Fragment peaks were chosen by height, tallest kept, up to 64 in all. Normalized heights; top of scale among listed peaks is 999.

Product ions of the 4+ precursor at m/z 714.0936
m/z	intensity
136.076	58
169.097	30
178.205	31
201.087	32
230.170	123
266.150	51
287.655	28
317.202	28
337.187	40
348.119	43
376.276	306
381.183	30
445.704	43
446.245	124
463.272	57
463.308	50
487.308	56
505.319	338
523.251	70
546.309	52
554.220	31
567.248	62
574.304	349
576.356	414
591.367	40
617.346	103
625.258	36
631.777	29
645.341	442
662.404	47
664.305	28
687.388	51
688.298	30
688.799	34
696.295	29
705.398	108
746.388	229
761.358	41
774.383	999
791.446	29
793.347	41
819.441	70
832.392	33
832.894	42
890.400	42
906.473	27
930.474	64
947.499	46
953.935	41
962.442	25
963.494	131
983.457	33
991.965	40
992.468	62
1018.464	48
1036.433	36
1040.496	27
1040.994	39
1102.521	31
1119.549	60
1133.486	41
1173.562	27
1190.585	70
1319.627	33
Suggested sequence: (tmt)-SEQAEPPAAADTHEAGDQNEAEK(tmt)
Confidence in the match: 0.99
Alternative assignments: nothing close
Modified residues: a TMT 6/10/11-plex tag on the N-terminus and a TMT 6/10/11-plex tag on K23; Theoretical neutral mass: 2852.3466 Da; Error: -0.5 ppm; Matched intensity: 80%; Bond coverage: 15 of 22; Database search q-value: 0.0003; Order not shown by the fragments: P7-H13, G16-D17
What each peak is:
136.076	58	?
169.097	30	int PA
178.205	31	?
201.087	32	int AE
230.170	123	cleaved tag
266.150	51	int PPA
287.655	28	?
317.202	28	b1
337.187	40	int PPAA
348.119	43	?
376.276	306	y1
381.183	30	?
445.704	43	?
446.245	124	b2
463.272	57	?
463.308	50	?
487.308	56	y2-H2O
505.319	338	y2
523.251	70	y7-NH3²⁺
546.309	52	a3
554.220	31	?
567.248	62	?
574.304	349	b3
576.356	414	y3
591.367	40	?
617.346	103	a4
625.258	36	?
631.777	29	?
645.341	442	b4
662.404	47	?
664.305	28	?
687.388	51	y4-H2O
688.298	30	?
688.799	34	?
696.295	29	?
705.398	108	y4
746.388	229	a5
761.358	41	?
774.383	999	b5
791.446	29	?
793.347	41	?
819.441	70	y5
832.392	33	b14²⁺
832.894	42	b14²⁺ isotope
890.400	42	?
906.473	27	?
930.474	64	y6-NH3
947.499	46	y6
953.935	41	b17²⁺
962.442	25	?
963.494	131	?
983.457	33	y17-NH3²⁺
991.965	40	y17²⁺
992.468	62	y17²⁺ isotope
1018.464	48	?
1036.433	36	?
1040.496	27	y18²⁺
1040.994	39	y18²⁺ isotope
1102.521	31	y8-NH3
1119.549	60	y8
1133.486	41	?
1173.562	27	y9-NH3
1190.585	70	y9
1319.627	33	y10

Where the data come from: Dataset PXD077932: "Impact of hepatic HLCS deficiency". Source organism: Mus musculus. Experimental condition: run type: fraction series; material: liver; genotype: Hlcs floxed; time: 24 h fasted; tmt mix: eGFP-injected control and iCre-injected Hlcs liver knockout; fraction: 17. The sample was digested using trypsin. Spectra were acquired by HCD fragmentation; the instrument was Orbitrap Fusion Lumos.